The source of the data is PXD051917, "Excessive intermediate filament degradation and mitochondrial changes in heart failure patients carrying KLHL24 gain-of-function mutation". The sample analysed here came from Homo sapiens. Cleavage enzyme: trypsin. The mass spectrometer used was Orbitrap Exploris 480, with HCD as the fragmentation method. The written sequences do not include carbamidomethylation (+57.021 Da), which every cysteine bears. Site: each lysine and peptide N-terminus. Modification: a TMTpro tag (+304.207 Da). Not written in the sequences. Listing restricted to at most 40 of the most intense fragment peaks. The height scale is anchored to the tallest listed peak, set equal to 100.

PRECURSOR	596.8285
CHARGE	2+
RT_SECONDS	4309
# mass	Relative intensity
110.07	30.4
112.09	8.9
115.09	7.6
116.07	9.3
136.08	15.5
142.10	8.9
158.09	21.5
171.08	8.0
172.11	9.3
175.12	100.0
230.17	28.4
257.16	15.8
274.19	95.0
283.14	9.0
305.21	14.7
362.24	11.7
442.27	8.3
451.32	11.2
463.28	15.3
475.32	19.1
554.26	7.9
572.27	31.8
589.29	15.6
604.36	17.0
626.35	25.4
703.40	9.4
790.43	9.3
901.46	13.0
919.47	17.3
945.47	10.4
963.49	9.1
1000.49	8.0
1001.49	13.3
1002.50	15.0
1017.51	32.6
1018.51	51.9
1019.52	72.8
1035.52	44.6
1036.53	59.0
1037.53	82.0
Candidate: GLEGEDIR, probability 45%; else GLGEEDIR, probability 25%
The order of two neighbouring residues is in doubt.
Neutral mass: 1191.642 Da
Interpreted peaks (first sequence): y1 +R = 175.12, y5 = 589.29, b1 +G = 362.24, b2 +L = 475.32, b3 +E = 604.36, b5 +GE = 790.43, y1-NH3 = 158.09, y5-NH3 = 572.27, R-NH3 immonium = 112.09, whole tag = 305.21